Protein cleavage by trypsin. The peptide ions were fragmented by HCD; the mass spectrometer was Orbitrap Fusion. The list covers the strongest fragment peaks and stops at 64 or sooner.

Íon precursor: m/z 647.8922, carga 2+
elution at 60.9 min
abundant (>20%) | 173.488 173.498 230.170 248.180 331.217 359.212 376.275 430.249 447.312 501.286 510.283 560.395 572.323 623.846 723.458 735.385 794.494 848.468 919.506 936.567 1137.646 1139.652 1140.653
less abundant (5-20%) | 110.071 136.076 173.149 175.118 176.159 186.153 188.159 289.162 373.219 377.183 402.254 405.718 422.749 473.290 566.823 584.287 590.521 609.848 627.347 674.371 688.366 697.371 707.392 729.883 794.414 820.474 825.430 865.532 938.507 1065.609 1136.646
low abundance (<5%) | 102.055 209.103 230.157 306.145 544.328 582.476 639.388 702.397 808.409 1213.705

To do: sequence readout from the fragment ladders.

The precursor has m/z 647.8922 and charge 2+, which gives a neutral mass of 1293.770 Da.

y series (read from the C-terminus; start 19.018, water plus a proton):
y1 376.275: +357.257 = K(+229.16)
y2 447.312: +71.037 = A
y3 560.395: +113.083 = L/I
y4 723.458: +163.063 = Y
y5 794.494: +71.036 = A
y6 865.532: +71.038 = A
y7 936.567: +71.035 = A
What is left from the last y ion to MH+: 358.21 = E with the terminal +229.16

Here is the b series, read from the N-terminus and starting from a proton (1.007):
b1 359.212: +358.205 = E with the terminal +229.16
b2 430.249: +71.037 = A
b3 501.286: +71.037 = A
b4 572.323: +71.037 = A
b5 735.385: +163.062 = Y
b6 848.468: +113.083 = L/I
b7 919.506: +71.038 = A
Mass difference, last b ion to MH+ minus H2O: 357.26 = K(+229.16)

So the match is (+229.16)-EAAAYIAK(+229.16), and its mass works out to 1293.770 Da. The ladders do not distinguish L from I.

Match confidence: 99%
Fragment ions:
376.275: y_1
447.312: y_2
560.395: y_3
723.458: y_4
794.494: y_5
865.532: y_6
936.567: y_7
359.212: b_1
430.249: b_2
501.286: b_3
572.323: b_4
735.385: b_5
848.468: b_6
919.506: b_7
331.217: a_1
402.254: a_2
473.290: a_3
544.328: a_4
707.392: a_5
820.474: a_6
306.145: AAY internal
377.183: AAAY internal
102.055: E immonium
136.076: Y immonium
230.170: tag ion